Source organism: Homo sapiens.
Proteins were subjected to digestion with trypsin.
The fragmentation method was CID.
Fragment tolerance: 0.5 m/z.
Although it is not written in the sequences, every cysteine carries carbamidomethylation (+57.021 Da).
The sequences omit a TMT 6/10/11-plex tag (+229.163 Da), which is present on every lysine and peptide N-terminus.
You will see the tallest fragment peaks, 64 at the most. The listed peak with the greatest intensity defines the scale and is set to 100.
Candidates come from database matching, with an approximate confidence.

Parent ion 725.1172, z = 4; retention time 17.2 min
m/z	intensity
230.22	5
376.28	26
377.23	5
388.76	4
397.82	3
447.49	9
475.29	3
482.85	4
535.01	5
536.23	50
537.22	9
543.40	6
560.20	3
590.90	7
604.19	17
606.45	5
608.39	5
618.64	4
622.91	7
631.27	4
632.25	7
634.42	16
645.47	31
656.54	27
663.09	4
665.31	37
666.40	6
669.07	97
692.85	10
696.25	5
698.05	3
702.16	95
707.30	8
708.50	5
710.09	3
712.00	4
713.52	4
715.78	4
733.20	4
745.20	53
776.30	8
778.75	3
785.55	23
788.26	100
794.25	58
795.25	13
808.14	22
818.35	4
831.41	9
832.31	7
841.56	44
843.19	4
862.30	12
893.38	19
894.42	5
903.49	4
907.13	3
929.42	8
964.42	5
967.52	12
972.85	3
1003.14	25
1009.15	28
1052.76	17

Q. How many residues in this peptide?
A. A total of 22 residues.

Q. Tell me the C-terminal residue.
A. Lysine (K)

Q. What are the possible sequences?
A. REQSHAEISPPAESGQAVEECK (confidence 0.99)

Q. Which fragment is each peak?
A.
376.28	y1+
377.23	y1+ 13C
447.49	y5++
536.23	y2+
537.22	y2+ 13C
634.42	b9++
645.47	b16+++
665.31	y3+
666.40	y3+ 13C
669.07	b17+++
702.16	b18+++
745.20	b19+++
776.30	y4-H2O+
788.26	b20+++
794.25	y4+
795.25	y4+ 13C
831.41	b13++
841.56	b21+++
893.38	y5+
903.49	b15++
964.42	y6+
967.52	b16++
1003.14	b17++
1052.76	b18++

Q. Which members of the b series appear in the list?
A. b9, b13, b15, b16, b17, b18, b19, b20 and b21.

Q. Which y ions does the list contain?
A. y1, y2, y3, y4, y5 and y6.

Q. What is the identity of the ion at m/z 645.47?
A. m/z: 645.47 | Ion: b16+++ | Description: the first 16 residues (REQSHAEISPPAESGQ), charge 3+